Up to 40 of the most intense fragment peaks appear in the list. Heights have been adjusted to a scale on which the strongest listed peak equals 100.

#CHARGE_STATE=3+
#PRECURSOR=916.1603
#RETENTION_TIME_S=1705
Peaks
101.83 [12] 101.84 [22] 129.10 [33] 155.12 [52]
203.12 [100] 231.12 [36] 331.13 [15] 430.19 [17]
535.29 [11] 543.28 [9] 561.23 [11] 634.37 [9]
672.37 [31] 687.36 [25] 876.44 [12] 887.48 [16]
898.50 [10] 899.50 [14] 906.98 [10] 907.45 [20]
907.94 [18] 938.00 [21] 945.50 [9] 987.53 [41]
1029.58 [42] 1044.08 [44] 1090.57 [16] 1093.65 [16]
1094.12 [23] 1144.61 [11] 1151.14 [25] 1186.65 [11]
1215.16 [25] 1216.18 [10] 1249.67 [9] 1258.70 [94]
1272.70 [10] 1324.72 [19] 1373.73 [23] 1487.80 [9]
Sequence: VMSGADVIVTGTLTEKDPQAVVEMKK (confidence 0.90)
Mods: none | Elemental formula: C118H204N30O40S2 | Error: +10.8 ppm | Matched intensity: 62% | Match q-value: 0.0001 | Source protein: Geranylgeranylglyceryl phosphate synthase (MMP0007, Q6M1A9) | Protein positions: 215-240 | Protein's organism: Methanococcus maripaludis
Matched peaks:
  129.10 y1-H2O
  203.12 a2
  231.12 b2
  331.13 int SGAD
  535.29 y4
  561.23 b6
  634.37 y5
  887.48 y16 2+
  938.00 y17 2+
  987.53 y18 2+
  1029.58 y9
  1044.08 y19 2+
  1144.61 y10
  1151.14 y21 2+
  1186.65 y22 2+
  1215.16 y23 2+
  1249.67 y24-H2O 2+
  1258.70 y24 2+
  1272.70 y11
  1373.73 parent 2+

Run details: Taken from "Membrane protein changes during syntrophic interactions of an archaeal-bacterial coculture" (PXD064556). The study covers Nitratidesulfovibrio vulgaris str. Hildenborough and Methanococcus maripaludis S2. Experimental condition: treatment: monoculture; material: whole cells; medium: CCMA medium, anaerobic, 37 °C; time: stationary phase. Protease for the digest: trypsin. Fragment spectra were generated by HCD and measured on Orbitrap Exploris 480.